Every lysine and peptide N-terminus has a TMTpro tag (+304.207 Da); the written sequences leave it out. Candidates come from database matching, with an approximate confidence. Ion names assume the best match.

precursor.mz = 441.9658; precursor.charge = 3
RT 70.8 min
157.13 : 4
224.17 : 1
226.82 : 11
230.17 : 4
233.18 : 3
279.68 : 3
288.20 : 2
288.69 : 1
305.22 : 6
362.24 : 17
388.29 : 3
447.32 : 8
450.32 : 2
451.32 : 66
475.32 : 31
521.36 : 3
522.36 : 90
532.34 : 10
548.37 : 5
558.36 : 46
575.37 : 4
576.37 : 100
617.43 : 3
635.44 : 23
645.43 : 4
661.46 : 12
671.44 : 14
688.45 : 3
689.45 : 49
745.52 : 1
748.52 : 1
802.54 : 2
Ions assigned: 451.32 = y1 +K | 522.36 = y2 +A | 635.44 = y3 +L | 748.52 = y4 +I | 362.24 = b1 +G | 475.32 = b2 +I | 576.37 = b3 +T | 689.45 = b4 +I | 802.54 = b5 +L | 617.43 = y3-H2O | 558.36 = b3-H2O | 671.44 = b4-H2O | 447.32 = a2 | 548.37 = a3 | 661.46 = a4 | 305.22 = tag ion
Matches:
1) GITILAK (confidence 0.85)
2) GLTLLAK (confidence 0.10)
PTMs: only the fixed ones | Calculated monoisotopic mass: 1322.8783 Da | Mass error: -2.0 ppm | Bond coverage: 6 of 6 | Precursor neutral mass: 1322.876 Da | Order not shown by the fragments: none

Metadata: The peptides result from digestion with trypsin. Acquisition instrument: Orbitrap Fusion Lumos.